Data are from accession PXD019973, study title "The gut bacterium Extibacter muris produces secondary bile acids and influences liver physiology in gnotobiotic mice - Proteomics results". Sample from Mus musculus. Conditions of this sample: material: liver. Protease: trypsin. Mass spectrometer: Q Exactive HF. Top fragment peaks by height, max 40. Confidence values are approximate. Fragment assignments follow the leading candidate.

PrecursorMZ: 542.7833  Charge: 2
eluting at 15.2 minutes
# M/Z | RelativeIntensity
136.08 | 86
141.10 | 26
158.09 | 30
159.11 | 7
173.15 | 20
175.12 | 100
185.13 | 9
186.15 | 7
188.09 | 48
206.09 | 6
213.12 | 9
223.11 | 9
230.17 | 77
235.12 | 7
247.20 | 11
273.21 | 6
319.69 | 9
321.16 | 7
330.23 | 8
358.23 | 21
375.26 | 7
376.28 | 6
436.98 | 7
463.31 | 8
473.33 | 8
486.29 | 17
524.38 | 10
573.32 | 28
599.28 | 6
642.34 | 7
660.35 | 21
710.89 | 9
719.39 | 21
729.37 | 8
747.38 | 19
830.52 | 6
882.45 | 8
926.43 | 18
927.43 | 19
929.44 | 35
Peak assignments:
175.12 y1 +R
599.28 y5
358.23 b1 +(tmt)-Q
486.29 b2 +Q
573.32 b3 +S
660.35 b4 +S
747.38 b5 +S
158.09 y1-17
321.16 y2-17
642.34 b4-18
729.37 b5-18
330.23 a1
719.39 a5
136.08 immonium Y
230.17 whole tag
Likeliest peptide: (tmt)-QQSSSYR 0.99
Calculated monoisotopic mass: 1083.5512 Da
Precursor mass error: +0.8 ppm
Intensity explained: 59%
Bonds covered: 6 of 6
Organism: Mus musculus
Order not fixed by the main ion series: none